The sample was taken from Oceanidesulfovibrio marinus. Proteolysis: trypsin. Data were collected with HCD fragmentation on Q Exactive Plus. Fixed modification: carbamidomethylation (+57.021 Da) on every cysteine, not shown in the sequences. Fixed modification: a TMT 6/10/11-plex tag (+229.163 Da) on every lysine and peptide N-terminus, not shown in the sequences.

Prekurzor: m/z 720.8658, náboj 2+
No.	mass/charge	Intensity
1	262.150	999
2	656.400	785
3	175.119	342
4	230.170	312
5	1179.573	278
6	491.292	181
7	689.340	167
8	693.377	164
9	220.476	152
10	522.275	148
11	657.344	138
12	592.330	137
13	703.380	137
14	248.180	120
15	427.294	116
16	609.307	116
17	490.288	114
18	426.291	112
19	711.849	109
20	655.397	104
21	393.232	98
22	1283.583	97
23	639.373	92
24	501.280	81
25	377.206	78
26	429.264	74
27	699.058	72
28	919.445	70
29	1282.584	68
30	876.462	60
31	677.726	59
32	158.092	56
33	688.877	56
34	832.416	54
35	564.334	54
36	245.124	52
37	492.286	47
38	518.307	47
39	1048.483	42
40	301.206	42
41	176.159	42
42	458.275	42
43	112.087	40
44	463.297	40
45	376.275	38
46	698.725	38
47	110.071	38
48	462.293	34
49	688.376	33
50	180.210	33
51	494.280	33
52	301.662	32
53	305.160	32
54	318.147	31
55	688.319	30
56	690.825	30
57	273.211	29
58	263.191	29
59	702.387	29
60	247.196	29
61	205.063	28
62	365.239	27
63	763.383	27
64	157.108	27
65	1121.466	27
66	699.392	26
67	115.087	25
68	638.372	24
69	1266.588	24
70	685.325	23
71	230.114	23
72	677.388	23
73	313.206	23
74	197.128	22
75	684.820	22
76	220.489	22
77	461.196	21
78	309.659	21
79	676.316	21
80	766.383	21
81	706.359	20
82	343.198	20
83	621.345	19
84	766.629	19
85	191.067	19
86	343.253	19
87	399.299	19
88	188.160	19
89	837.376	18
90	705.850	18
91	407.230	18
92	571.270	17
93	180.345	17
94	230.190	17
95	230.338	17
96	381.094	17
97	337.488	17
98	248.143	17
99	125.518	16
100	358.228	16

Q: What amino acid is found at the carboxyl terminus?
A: It is arginine (R).

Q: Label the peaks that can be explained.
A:
- 175.119: y1
- 262.150: y2
- 832.416: y8
- 919.445: y9
- 1048.483: y10
- 393.232: b1
- 522.275: b2
- 609.307: b3
- 706.359: b4
- 763.383: b5
- 876.462: b6
- 1179.573: b9
- 157.108: y1-H2O
- 158.092: y1-NH3
- 245.124: y2-NH3
- 461.196: y4-NH3
- 365.239: a1
- 494.280: a2
- 711.849: parent-H2O^2
- 571.270: internal PGLSTD
- 112.087: R-NH3 immonium
- 230.170: intact tag

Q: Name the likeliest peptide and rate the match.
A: YESPGLSTDSR (high)